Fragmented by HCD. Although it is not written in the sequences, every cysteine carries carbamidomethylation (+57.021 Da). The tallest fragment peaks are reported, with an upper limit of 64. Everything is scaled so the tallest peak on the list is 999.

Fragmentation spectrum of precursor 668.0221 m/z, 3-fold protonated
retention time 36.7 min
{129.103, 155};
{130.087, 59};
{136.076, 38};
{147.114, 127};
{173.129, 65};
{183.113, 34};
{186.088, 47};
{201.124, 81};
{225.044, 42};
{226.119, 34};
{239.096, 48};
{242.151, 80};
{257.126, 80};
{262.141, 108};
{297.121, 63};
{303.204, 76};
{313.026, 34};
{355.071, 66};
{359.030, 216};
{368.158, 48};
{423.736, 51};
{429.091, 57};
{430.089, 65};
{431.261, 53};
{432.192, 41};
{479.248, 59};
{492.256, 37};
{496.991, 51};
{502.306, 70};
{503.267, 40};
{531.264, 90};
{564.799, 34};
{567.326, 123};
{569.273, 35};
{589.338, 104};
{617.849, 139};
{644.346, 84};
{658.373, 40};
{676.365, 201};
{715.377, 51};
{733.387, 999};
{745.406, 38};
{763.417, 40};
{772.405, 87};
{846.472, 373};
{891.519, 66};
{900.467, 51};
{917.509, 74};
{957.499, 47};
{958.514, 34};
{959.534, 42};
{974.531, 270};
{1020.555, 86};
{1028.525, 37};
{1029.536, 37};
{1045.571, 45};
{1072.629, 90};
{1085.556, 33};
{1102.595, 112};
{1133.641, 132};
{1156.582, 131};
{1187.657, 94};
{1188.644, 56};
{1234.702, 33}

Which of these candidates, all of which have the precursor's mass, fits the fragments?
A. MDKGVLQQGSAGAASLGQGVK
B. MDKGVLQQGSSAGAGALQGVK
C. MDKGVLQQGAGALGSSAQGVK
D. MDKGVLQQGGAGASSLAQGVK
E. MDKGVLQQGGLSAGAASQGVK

Best fit: C

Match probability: 99%
Ions assigned: 147.114 y1 +K, 303.204 y3 +GV, 431.261 y4 +Q, 502.306 y5 +A, 589.338 y6 +S, 676.365 y7 +S, 733.387 y8 +G, 846.472 y9 +L, 423.736 y9^2+, 917.509 y10 +A, 974.531 y11 +G, 1045.571 y12 +A, 1102.595 y13 +G, 432.192 b4, 531.264 b5 +V, 644.346 b6 +L, 772.405 b7 +Q, 900.467 b8 +Q, 479.248 b9^2+ +G, 1028.525 b10 +A, 1085.556 b11 +G, 1156.582 b12 +A, 129.103 y1-H2O, 130.087 y1-NH3, 715.377 y8-H2O, 257.126 b5-H2O^2+, 503.267 a5, 186.088 int QG, 242.151 int LQ, 1029.536 b10 isotope